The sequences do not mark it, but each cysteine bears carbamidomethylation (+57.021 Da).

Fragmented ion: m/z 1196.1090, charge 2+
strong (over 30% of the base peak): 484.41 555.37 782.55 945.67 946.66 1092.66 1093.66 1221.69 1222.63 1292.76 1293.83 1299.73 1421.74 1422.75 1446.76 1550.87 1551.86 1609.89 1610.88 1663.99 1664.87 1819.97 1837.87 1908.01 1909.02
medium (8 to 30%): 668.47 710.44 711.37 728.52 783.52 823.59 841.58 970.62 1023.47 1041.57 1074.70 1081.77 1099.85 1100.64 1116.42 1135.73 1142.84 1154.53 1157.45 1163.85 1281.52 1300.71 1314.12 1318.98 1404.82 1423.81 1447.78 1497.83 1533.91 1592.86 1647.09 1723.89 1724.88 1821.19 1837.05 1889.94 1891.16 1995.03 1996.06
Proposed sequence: ELAEEGVLEEAEFYNIASLVR[+10.0083] (prob. 99%)
PTMs: a heavy SILAC label on R21 | Precursor error: +6.4 ppm | Bond coverage: 13 of 20 | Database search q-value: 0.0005 | Protein: Potassium channel tetramerisation domain containing 2 (Kctd2, A2A9V9) | Taxon: Mus musculus | Neutral mass: 2390.203 Da | Stretches of unproven order: E1-E5, G6-V7, L19-R21
Peak labels:
ion	m/z
y4	484.41
y5	555.37
y6	668.47
y7	782.55
y8	945.67
y9	1092.66
y10	1221.69
y11	1292.76
y12	1421.74
y13	1550.87
y14	1663.99
y16	1819.97
b7	728.52
b8	841.58
b9	970.62
b12	1299.73
b13	1446.76
b14	1609.89
b15	1723.89
b16	1837.05
b17	1908.01
b18	1995.03
y9-H2O	1074.70
y12-NH3	1404.82
y13-NH3	1533.91
b7-H2O	710.44
b17-H2O	1889.94
b8-H2O or y14-H2O 2+	823.59
y7 isotope	783.52
y8 isotope	946.66
y9 isotope	1093.66
y10 isotope	1222.63
y11 isotope	1293.83
b12 isotope	1300.71
y12 isotope	1422.75
b13 isotope	1447.78
y13 isotope	1551.86
b14 isotope	1610.88
y14 isotope	1664.87
b15 isotope	1724.88
b17 isotope	1909.02

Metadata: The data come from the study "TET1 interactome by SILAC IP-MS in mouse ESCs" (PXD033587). The sample derives from Mus musculus. The study asks whether TET1 has catalytic activity-independent functions at bivalent genes in mouse embryonic stem cells by mapping its protein interactome. FLAG-tagged TET1 immunoprecipitates were compared with empty-vector immunoprecipitates by SILAC, in two label-swapped biological replicates. FLAG immunoprecipitation, SDS elution, SDS-PAGE with 5-7 gel slices per lane, trypsin digestion; nano reverse-phase C18 LC, LTQ-Orbitrap Velos with CID; SILAC light versus heavy (Lys6 or Lys8/Arg10) label swap. Recorded for this sample: material: embryonic stem cells; silac mix: empty vector IP (light) vs Tet1 FLAG IP (heavy). The sample was digested using trypsin. Acquired on LTQ Orbitrap Velos with CID. Fragment masses are of low resolution, good to about 0.5 m/z.